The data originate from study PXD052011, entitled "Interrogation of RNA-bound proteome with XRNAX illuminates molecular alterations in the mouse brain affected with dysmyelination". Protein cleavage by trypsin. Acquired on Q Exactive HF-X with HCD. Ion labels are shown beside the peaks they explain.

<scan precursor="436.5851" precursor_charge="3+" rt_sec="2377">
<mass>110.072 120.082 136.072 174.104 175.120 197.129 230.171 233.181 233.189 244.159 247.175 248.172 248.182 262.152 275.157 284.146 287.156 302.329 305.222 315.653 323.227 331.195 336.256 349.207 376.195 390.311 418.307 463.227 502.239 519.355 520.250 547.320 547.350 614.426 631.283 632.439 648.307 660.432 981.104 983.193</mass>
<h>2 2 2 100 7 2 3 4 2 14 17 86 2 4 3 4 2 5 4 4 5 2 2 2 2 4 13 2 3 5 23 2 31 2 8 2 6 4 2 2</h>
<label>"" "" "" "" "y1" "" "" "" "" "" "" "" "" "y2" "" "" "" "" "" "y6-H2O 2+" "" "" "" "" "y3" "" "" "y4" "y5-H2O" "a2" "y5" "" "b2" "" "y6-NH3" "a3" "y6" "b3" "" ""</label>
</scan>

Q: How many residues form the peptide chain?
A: Residue count: 9.

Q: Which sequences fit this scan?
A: [TMTpro]-LELQGSNSR
Match probability: 0.99